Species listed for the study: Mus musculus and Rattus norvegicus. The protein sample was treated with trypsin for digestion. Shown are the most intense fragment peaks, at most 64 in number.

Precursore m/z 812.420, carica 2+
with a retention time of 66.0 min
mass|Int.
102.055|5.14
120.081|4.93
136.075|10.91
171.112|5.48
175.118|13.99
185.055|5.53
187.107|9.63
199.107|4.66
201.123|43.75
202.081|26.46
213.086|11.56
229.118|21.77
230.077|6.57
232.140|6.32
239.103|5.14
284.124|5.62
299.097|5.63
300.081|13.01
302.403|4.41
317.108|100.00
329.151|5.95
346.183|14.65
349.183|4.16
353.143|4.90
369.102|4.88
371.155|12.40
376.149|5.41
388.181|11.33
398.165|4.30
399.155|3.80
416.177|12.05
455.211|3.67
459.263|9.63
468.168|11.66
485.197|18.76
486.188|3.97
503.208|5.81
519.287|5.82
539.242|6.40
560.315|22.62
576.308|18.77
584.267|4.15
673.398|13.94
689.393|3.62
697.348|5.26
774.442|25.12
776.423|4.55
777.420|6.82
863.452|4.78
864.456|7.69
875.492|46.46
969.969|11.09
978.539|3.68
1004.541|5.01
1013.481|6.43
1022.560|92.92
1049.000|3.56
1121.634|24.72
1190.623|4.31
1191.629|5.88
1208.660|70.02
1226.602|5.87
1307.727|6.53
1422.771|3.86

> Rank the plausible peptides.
{"SNDVSVFTTLTINGR": "99%"}

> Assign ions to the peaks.
- 175.118: y1 +R
- 232.140: y2 +G
- 346.183: y3 +N
- 459.263: y4 +I
- 560.315: y5 +T
- 673.398: y6 +L
- 774.442: y7 +T
- 875.492: y8 +T
- 1022.560: y9 +F
- 1121.634: y10 +V
- 1208.660: y11 +S
- 1307.727: y12 +V
- 202.081: b2 +SN
- 317.108: b3 +D
- 416.177: b4 +V
- 503.208: b5 +S
- 1004.541: y9-H2O
- 1191.629: y11-NH3
- 185.055: b2-NH3
- 299.097: b3-H2O
- 300.081: b3-NH3
- 398.165: b4-H2O
- 485.197: b5-H2O
- 584.267: b6-H2O
- 388.181: a4
- 187.107: int. VS
- 230.077: int. ND
- 120.081: imm F
Probable co-eluting peptide: DLEPDYPTYLSSSTSSIGGISSR, 3+, precursor 811.39. Ions: b2 229.118, y3 349.183, b4 455.211, y5 519.287, y6 576.308, y7 689.393, y8 776.423, y9 863.452